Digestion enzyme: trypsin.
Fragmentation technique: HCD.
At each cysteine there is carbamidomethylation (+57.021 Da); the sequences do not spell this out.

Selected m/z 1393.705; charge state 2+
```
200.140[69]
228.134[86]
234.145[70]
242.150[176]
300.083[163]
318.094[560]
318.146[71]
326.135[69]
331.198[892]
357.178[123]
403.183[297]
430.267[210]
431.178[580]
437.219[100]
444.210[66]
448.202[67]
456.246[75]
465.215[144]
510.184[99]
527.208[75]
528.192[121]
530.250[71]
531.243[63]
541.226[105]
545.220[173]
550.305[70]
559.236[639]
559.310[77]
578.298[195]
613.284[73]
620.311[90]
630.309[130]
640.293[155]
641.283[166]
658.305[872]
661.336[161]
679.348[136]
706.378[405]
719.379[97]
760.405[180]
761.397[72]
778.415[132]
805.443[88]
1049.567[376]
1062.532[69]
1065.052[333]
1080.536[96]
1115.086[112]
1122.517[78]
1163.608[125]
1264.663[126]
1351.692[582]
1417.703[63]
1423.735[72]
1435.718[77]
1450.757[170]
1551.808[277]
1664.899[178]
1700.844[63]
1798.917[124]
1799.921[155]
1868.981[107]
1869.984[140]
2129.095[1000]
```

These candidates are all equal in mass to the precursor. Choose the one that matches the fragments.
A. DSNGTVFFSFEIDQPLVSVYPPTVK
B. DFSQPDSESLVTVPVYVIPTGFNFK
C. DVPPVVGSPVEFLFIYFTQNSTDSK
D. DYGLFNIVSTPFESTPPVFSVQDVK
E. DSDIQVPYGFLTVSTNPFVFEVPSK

Choose E, DSDIQVPYGFLTVSTNPFVFEVPSK.

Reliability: confident, 99%
Fragment ions:
| m/z | ion |
|---|---|
| 200.140 | QV-CO internal |
| 228.134 | QV internal |
| 234.145 | y2 |
| 242.150 | IQ internal |
| 300.083 | b3-H2O |
| 318.094 | b3 |
| 318.146 | PYG internal |
| 331.198 | y3 |
| 357.178 | DIQ internal |
| 403.183 | a4 |
| 430.267 | y4 |
| 431.178 | b4 |
| 444.210 | SDIQ internal |
| 456.246 | DIQV internal |
| 465.215 | PYGF internal |
| 531.243 | a5 |
| 541.226 | b5-H2O |
| 559.236 | b5 |
| 559.310 | y5 |
| 578.298 | PYGFL internal |
| 620.311 | PFVFE internal |
| 630.309 | a6 |
| 640.293 | b6-H2O |
| 641.283 | b6-NH3 |
| 658.305 | b6 |
| 679.348 | PYGFLT internal |
| 706.378 | y6 |
| 719.379 | PFVFEV internal |
| 805.443 | y7 |
| 1049.567 | y9 |
| 1065.052 | y19++ |
| 1122.517 | b10 |
| 1163.608 | y10 |
| 1264.663 | y11 |
| 1351.692 | y12 |
| 1417.703 | b13-H2O |
| 1435.718 | b13 |
| 1450.757 | y13 |
| 1551.808 | y14 |
| 1664.899 | y15 |
| 1868.981 | y17 |
| 1869.984 | y17 M+1 |
| 2129.095 | y19 |